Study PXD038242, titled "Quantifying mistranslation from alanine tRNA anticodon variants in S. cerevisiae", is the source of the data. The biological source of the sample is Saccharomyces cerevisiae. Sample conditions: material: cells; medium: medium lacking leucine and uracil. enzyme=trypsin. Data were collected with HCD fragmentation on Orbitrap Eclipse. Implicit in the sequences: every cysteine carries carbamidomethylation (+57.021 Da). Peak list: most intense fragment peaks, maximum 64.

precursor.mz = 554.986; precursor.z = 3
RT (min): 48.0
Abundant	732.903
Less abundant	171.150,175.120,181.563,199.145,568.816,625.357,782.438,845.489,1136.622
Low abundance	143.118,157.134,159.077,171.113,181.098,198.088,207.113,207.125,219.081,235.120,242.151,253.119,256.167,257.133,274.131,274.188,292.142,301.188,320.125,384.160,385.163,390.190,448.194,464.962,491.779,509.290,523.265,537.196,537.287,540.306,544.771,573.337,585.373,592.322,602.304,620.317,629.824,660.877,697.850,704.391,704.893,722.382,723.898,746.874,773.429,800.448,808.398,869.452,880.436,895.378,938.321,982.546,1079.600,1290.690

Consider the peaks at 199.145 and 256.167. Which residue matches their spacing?
The gap comes to 57.022. The residue that fits is glycine (G), residue mass 57.021.

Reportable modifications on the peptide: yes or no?
Negative.

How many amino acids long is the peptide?
Number of residues: 16.

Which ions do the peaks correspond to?
175.120 y1 +R, 274.188 y2 +V, 585.373 y5 +PTL, 845.489 y7 +PY, 982.546 y8 +H, 491.779 y8^2+, 1079.600 y9 +P, 540.306 y9^2+, 1136.622 y10 +G, 568.816 y10^2+, 625.357 y11^2+ +I, 660.877 y12^2+ +A, 704.391 y13^2+ +S, 732.903 y14^2+ +G, 782.438 y15^2+ +V, 199.145 b2 +VV, 256.167 b3 +G, 723.898 y14-18^2+, 773.429 y15-18^2+, 800.448 b9-18, 171.150 a2, 143.118 internal IG-28, 159.077 internal SA, 171.113 internal IG, 207.125 internal PH-28, 235.120 internal PH, 242.151 internal AIG, 292.142 internal GPH, 704.893 y13^2+ M+1

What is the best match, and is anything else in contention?
VVGSAIGPHPYPTLVR
How sure: almost certain, 99%

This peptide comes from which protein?
Tryptophan synthase (TRP5, P00931), residues 484 to 499.